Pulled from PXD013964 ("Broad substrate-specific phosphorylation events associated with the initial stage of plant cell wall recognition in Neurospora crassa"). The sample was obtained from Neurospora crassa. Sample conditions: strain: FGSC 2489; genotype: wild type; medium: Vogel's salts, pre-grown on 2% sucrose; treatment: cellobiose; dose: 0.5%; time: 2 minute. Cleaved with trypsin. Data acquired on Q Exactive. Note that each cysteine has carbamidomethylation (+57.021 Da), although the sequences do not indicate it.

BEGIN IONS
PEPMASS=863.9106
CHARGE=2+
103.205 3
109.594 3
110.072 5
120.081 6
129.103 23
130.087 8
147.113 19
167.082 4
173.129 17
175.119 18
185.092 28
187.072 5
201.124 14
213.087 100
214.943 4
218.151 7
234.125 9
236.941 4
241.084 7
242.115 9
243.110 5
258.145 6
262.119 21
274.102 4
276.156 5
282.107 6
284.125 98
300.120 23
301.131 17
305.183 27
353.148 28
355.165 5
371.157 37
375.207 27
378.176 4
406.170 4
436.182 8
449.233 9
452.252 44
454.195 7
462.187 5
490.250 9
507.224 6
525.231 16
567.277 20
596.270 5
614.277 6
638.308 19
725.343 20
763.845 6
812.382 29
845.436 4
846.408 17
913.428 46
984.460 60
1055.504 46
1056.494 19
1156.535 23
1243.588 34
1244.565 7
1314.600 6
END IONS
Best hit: LSPDASTAATSSADFSAK
Reliability: confident
Formula: C72H115N19O30; Intensity explained: 72%; Cleavages seen: 15 of 17; Source protein: Serine-threonine kinase receptor-associated protein (NCU00879, V5IQ04); Organism: Neurospora crassa; Residues whose order the peaks leave open: L1-S2, P3-D4
Ion assignments: immonium F (120.081); y1-H2O (129.103); y1-NH3 (130.087); y1 (147.113); int. SP-H2O (167.082); a2 (173.129); int. SP (185.092); int. DA (187.072); b2 (201.124); int. PD (213.087); y2 (218.151); int. DAS (274.102); int. SPD-H2O (282.107); int. PDA (284.125); int. SPD (300.120); y3 (305.183); int. SPDA (371.157); y4 (452.252); y5 (567.277); y6 (638.308); y7 (725.343); y16^2 (763.845); y8 (812.382); y9 (913.428); y10 (984.460); y11 (1055.504); y12 (1156.535); y13 (1243.588); y14 (1314.600)